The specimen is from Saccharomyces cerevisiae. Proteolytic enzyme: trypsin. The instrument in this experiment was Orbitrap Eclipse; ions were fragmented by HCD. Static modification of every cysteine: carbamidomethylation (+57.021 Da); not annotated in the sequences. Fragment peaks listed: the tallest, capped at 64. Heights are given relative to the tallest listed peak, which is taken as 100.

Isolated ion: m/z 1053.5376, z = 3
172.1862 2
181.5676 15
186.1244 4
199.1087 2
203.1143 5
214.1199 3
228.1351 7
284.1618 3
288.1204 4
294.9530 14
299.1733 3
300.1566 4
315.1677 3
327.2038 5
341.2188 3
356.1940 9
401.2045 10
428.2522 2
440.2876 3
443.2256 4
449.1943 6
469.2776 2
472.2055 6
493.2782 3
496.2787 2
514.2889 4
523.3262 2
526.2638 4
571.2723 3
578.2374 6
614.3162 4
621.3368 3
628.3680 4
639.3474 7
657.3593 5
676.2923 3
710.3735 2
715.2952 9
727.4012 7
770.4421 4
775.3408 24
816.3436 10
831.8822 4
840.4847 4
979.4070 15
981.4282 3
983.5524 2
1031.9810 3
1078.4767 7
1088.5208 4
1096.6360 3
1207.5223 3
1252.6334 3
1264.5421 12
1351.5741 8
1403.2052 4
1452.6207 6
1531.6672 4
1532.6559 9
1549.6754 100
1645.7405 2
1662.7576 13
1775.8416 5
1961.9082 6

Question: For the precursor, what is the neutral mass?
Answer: By the relation M = (m/z − 1.00728) × 3, M is 3157.591 Da.

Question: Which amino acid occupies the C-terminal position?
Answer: It is arginine (R).

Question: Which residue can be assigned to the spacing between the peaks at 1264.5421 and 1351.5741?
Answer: The difference is 87.0320, which corresponds to serine (S), residue mass 87.0320.

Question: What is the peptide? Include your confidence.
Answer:
1. GAGK(+42.01)STLINVLTGELLPTSGEVYTHENCR 99%

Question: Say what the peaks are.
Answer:
1549.6754  y13
775.3408  y13²⁺
979.4070  y7
1662.7576  y14
1264.5421  y10
401.2045  int. LTGE
816.3436  y6
715.2952  y5
356.1940  b4
1532.6559  y13-NH3
1351.5741  y11
228.1351  int. GK(+42.01)
1078.4767  y8
639.3474  b7-H2O
449.1943  y3
1452.6207  y12
578.2374  y4
472.2055  int. PTSGE
1961.9082  y17
1775.8416  y15
657.3593  b7
327.2038  int. INV
831.8822  y14²⁺
186.1244  int. NV-CO
288.1204  int. TGE
300.1566  int. GEL
1088.5208  y19²⁺
770.4421  b8
1531.6672  y13-H2O
443.2256  b5
526.2638  b6-H2O
676.2923  y11²⁺
571.2723  int. PTSGEV
1031.9810  y18²⁺
214.1199  int. NV
341.2188  int. LIN
1207.5223  y9
440.2876  int. LINV
315.1677  int. GK(+42.01)S
299.1733  int. AGK(+42.01)
1096.6360  b11
1645.7405  y14-NH3
199.1087  int. PT
428.2522  int. NVLT
983.5524  b10

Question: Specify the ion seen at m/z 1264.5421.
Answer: m/z 1264.5421, ion y10, the last 10 residues (GEVYTHENCR), charge 1+.